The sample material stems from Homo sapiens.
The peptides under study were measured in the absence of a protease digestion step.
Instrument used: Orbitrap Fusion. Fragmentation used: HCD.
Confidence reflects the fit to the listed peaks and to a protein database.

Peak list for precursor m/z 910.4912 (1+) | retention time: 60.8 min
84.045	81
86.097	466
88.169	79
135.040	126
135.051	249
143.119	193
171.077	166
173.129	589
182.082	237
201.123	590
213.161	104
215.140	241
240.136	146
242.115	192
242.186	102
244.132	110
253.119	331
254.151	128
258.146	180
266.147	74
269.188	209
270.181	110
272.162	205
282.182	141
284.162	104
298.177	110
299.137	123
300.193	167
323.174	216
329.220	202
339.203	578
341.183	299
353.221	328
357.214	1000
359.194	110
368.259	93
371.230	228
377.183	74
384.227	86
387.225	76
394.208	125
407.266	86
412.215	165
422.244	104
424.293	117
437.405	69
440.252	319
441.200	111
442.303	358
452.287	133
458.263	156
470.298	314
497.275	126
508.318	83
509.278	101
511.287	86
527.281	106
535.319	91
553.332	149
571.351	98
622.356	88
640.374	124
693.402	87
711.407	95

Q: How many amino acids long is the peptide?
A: Residue count: 9.

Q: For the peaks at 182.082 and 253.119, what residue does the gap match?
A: The observed gap, 71.037, agrees with the residue mass of alanine (A), 71.037.

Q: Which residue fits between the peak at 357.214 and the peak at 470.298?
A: A gap of 113.084 fits leucine or isoleucine (L/I), residue mass 113.084.

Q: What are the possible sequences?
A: SLVGITSAY
Conf.: confident

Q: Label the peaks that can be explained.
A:
mz,ion
86.10,imm L/I
173.13,a2
182.08,y1
201.12,b2
213.16,int. LV
215.14,int. IT
253.12,y2
254.15,int. GIT-H2O
270.18,int. LVG
272.16,int. GIT
300.19,b3
329.22,a4
339.20,b4-H2O
357.21,b4
359.19,int. GITS
371.23,int. VGIT
441.20,y4
442.30,a5
452.29,b5-H2O
470.30,b5
553.33,b6-H2O
571.35,b6
640.37,b7-H2O
711.41,b8-H2O

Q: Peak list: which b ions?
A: b2, b3, b4, b5 and b6.

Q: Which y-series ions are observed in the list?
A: y1, y2 and y4.